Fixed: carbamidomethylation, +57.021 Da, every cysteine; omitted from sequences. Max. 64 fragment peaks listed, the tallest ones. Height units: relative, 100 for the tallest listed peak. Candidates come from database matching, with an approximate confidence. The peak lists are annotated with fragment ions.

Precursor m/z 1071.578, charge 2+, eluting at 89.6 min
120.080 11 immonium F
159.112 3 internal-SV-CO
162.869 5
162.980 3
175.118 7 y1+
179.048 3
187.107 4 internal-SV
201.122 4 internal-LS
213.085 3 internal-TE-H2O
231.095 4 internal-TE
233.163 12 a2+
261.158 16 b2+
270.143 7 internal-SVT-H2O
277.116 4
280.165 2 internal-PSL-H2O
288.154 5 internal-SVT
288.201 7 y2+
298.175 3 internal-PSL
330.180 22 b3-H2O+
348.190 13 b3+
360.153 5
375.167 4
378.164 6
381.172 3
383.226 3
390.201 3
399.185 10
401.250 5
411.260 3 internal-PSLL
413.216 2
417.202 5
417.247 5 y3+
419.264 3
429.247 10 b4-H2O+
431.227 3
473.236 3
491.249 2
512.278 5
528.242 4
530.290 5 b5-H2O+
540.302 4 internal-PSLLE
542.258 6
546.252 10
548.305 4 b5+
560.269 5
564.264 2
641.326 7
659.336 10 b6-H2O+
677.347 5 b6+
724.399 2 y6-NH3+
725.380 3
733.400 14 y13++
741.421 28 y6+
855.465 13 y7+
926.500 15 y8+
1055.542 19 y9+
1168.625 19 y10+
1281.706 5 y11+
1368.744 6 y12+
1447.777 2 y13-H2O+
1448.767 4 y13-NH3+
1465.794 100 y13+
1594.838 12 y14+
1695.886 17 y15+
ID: FLSVTEPSLLEANPNLEIR, 0.99
Mods: none; Formula: C96H156N24O31; Monoisotopic mass: 2141.1368 Da; Share of listed intensity explained: 79%; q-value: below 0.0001; Measured neutral mass: 2141.141 Da; Residues the ladder does not order: F1-L2, P14-L16

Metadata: This one is from Marchantia polymorpha. Recorded for this sample: run type: fraction series; material: thallus with rhizoids; pooled conditions: Tak-1, Tak-2, Mpfer-1, Mpmri-1; extract: strong cation exchange fractionation; fraction: SCX fraction 8. The digestion used trypsin. Acquired on Q Exactive Plus with HCD.